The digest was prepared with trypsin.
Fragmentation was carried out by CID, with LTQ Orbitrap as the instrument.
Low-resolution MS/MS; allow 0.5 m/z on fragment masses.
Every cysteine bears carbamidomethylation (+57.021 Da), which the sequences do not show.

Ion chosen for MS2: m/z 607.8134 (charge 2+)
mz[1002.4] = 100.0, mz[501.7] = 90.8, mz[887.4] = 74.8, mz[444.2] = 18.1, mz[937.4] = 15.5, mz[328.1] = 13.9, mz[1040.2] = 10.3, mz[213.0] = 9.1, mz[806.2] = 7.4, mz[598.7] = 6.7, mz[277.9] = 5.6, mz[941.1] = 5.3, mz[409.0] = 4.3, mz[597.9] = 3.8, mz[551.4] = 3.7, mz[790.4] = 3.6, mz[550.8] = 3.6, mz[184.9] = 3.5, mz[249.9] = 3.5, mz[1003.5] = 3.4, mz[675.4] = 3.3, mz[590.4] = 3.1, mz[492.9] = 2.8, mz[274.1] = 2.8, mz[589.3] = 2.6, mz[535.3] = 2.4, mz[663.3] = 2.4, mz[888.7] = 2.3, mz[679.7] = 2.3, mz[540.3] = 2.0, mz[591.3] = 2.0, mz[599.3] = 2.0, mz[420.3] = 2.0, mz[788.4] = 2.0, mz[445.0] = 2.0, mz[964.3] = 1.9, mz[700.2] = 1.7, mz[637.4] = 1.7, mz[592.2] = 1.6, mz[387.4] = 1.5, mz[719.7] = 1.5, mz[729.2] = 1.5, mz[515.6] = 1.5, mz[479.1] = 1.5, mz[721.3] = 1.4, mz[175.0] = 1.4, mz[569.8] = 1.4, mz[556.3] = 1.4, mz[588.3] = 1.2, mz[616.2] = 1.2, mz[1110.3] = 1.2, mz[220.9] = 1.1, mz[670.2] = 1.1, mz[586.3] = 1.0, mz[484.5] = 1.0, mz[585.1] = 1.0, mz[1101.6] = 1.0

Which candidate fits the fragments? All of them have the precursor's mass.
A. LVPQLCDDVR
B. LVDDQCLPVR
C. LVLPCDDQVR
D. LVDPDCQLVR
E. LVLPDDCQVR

The answer is LVDPDCQLVR, option D. Tally of matched b and y ions: 9 for A, 13 for B, 10 for C, 18 for D and 10 for E.

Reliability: 99%
Assignments: {"213.0": "b2", "274.1": "y2", "328.1": "b3", "444.2": "y7 2+", "501.7": "y8 2+", "540.3": "b5", "551.4": "y9 2+", "598.7": "precursor-H2O 2+", "675.4": "y5", "790.4": "y6", "887.4": "y7", "1002.4": "y8", "1003.5": "y8 isotope", "1040.2": "b9"}